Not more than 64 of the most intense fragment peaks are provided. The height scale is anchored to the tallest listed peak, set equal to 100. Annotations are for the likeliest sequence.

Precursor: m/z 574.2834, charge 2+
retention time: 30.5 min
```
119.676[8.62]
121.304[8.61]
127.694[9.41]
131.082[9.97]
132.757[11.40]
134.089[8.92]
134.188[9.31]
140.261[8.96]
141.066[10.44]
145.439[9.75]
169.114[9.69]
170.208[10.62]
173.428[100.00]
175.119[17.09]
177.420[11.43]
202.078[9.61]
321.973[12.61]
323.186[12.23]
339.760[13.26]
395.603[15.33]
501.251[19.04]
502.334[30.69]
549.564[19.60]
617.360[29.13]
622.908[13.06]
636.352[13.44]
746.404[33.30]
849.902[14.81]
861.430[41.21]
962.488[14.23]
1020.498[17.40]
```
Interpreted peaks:
175.12 → y1 +R
502.33 → y4 +TII
617.36 → y5 +D
746.40 → y6 +E
861.43 → y7 +D
501.25 → y9-H2O^2
Possible identities:
1) GAGTDEDTIIR | 0.50
2) GAGTDEDTLIR | 0.50
Neutral mass: 1146.552 Da

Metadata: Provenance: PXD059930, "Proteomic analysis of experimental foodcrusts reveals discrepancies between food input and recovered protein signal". Digestion protease: trypsin. The measurements used Orbitrap Fusion as the mass spectrometer and HCD for fragmentation.